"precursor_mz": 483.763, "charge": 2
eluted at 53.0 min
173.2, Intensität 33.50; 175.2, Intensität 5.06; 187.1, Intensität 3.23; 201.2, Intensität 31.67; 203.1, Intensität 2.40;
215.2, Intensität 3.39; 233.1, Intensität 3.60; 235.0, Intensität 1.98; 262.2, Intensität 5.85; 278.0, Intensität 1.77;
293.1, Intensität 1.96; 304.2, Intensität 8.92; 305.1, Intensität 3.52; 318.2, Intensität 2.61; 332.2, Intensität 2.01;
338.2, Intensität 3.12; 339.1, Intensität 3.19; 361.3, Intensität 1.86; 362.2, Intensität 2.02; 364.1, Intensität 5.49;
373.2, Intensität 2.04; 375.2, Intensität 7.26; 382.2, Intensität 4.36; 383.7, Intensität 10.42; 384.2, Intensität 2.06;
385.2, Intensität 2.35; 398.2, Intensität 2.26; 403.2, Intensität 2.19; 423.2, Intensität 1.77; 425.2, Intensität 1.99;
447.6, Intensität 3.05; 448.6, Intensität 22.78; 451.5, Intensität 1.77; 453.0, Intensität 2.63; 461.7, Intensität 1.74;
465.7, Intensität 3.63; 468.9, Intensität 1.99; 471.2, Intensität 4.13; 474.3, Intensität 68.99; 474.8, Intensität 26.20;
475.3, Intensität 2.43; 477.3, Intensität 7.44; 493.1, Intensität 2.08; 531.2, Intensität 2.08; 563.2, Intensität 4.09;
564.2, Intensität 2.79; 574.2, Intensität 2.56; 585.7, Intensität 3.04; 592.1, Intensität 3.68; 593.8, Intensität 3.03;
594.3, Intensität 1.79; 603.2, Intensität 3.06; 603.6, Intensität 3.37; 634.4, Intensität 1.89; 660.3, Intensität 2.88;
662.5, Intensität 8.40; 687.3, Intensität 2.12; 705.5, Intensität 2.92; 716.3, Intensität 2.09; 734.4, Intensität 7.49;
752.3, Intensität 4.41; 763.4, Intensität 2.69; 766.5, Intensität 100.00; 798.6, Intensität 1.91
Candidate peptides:
  TVYEVISR (prob. 0.99)
Chemical formula: C43H71N11O14 | Explained intensity: 63% | Organism: Prymnesium parvum
Fragment assignments: 175.2: y(1), 262.2: y(2), 375.2: y(3), 474.3: y(4), 766.5: y(6), 383.7: y(6)(2+), 201.2: b(2), 364.1: b(3), 493.1: b(4), 705.5: b(6), 687.3: b(6)-H2O, 173.2: a(2), 474.8: precursor-H2O(2+)

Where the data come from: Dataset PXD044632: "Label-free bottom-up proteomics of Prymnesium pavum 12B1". Sample: Prymnesium parvum. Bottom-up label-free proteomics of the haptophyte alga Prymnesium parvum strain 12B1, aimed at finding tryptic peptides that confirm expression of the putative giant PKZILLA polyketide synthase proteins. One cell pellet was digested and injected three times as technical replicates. Lyophilized cells lysed in urea/SDS buffer, sonicated, reduced (DTT), alkylated (IAA), trypsin digested; nanoLC C18 (150 mm) 183-min gradient, Orbitrap Fusion positive mode, data-dependent HCD with ion-trap MS2. Sample conditions: strain: 12B1; material: lyophilized cell pellet; extract: tryptic peptides (urea/SDS lysate). The enzyme used for digestion was trypsin. Acquisition: CID on Orbitrap Fusion. Fragment masses are of low resolution, good to about 0.5 m/z.